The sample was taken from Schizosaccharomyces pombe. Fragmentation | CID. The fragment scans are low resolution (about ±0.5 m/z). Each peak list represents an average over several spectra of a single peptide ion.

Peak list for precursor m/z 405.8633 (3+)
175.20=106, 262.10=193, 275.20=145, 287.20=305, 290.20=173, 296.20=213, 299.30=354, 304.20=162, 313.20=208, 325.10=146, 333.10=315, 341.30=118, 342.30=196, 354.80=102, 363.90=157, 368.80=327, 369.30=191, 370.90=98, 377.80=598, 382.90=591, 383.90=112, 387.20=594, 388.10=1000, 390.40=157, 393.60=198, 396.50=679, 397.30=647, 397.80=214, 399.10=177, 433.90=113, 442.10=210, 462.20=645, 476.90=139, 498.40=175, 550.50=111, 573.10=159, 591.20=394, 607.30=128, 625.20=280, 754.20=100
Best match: THWSIEEASR
Assignment confidence: secure
Molecular formula: C52H78N16O18; Calculated monoisotopic mass: 1214.5680 Da; Backbone bonds with an ion: 6 of 9; Source protein: Coenzyme Q-binding protein coq10, mitochondrial (coq10, Q9USM9); Position in protein: 102-111
Assignments:
ion	m/z
y1	175.20
y2	262.10
y5(2+)	296.20
b5-H2O(2+)	304.20
b5(2+)	313.20
y3	333.10
b6-H2O(2+)	368.80
b6(2+)	377.80
y7(2+)	396.50
b7(2+)	442.10
y4	462.20
y5	591.20
b5	625.20
b6	754.20